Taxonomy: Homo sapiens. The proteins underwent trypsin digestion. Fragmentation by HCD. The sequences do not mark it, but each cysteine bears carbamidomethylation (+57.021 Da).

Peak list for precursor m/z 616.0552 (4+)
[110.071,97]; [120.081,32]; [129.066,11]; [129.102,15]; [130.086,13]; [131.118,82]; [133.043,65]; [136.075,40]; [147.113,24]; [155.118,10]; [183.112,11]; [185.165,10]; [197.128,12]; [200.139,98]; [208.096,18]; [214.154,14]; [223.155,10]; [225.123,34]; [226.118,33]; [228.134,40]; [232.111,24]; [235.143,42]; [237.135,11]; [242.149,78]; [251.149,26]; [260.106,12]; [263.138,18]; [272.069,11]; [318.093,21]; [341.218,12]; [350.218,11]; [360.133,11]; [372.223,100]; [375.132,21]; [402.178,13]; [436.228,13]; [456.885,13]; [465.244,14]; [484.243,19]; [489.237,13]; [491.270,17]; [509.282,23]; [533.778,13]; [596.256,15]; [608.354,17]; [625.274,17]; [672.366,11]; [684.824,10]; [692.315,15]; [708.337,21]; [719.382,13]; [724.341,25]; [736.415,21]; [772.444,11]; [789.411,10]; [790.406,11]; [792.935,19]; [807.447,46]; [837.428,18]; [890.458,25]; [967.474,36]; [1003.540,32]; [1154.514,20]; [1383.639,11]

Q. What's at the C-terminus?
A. That is lysine (K).

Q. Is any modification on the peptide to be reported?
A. Yes. To report: deamidation on N11.

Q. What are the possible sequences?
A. LQCVDLHVISN[Deamidated]DVCAQVHPQK 99%

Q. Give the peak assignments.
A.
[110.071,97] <imm H>; [120.081,32] <none>; [129.066,11] <none>; [129.102,15] <y1-H2O>; [130.086,13] <y1-NH3>; [131.118,82] <none>; [133.043,65] <imm C(cam)>; [136.075,40] <none>; [147.113,24] <y1>; [155.118,10] <none>; [183.112,11] <none>; [185.165,10] <none>; [197.128,12] <none>; [200.139,98] <none>; [208.096,18] <none>; [214.154,14] <a2>; [223.155,10] <none>; [225.123,34] <b2-NH3>; [226.118,33] <none>; [228.134,40] <none>; [232.111,24] <none>; [235.143,42] <none>; [237.135,11] <none>; [242.149,78] <b2>; [251.149,26] <none>; [260.106,12] <none>; [263.138,18] <none>; [272.069,11] <none>; [318.093,21] <internal-SN[Deamidated]D>; [341.218,12] <none>; [350.218,11] <internal-LHV>; [360.133,11] <internal-CAQ>; [372.223,100] <y3>; [375.132,21] <internal-CVD>; [402.178,13] <b3>; [436.228,13] <internal-AQVH>; [456.885,13] <none>; [465.244,14] <internal-VDLH>; [484.243,19] <y8^2+>; [489.237,13] <none>; [491.270,17] <y4-H2O>; [509.282,23] <y4>; [533.778,13] <y9^2+>; [596.256,15] <none>; [608.354,17] <y5>; [625.274,17] <none>; [672.366,11] <none>; [684.824,10] <none>; [692.315,15] <y12^2+>; [708.337,21] <none>; [719.382,13] <y6-NH3>; [724.341,25] <none>; [736.415,21] <y6>; [772.444,11] <none>; [789.411,10] <none>; [790.406,11] <y7-NH3>; [792.935,19] <none>; [807.447,46] <y7>; [837.428,18] <none>; [890.458,25] <none>; [967.474,36] <y8>; [1003.540,32] <none>; [1154.514,20] <none>; [1383.639,11] <y12>

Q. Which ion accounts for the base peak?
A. That peak, m/z 372.223, is y3: the last 3 residues (PQK), charge 1+.

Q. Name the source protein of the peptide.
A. Prostate-specific antigen (KLK3, P07288), residues 171 to 191.